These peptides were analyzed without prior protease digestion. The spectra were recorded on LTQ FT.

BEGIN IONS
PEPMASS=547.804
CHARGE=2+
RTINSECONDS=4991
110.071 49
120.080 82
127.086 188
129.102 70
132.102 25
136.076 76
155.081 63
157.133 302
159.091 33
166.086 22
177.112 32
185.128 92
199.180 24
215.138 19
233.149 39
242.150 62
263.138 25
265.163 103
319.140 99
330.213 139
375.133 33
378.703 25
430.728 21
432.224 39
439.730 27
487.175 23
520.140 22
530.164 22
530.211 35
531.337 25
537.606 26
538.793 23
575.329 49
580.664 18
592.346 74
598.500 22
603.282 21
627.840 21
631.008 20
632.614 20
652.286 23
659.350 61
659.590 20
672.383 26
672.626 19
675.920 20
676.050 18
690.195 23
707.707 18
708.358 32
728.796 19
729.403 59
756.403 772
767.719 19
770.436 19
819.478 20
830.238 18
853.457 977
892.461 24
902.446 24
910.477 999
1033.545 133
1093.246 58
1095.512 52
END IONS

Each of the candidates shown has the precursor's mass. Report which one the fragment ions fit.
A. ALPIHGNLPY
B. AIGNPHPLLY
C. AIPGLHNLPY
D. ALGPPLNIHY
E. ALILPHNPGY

D. The number of matched b and y ions is 2 for A, 4 for B, 4 for C, 9 for D and 2 for E.

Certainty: high
Fragment assignments:
* 910.477 = y8
* 853.457 = y7
* 756.403 = y6
* 157.133 = a2
* 127.086 = internal GP-CO
* 319.140 = y2
* 185.128 = b2
* 136.076 = immonium Y
* 155.081 = internal GP
* 242.150 = b3
* 659.350 = y5
* 575.329 = internal PLNIH
* 110.071 = immonium H
* 432.224 = y3
* 672.383 = internal PPLNIH
* 378.703 = y6++
* 538.793 = parent-H2O++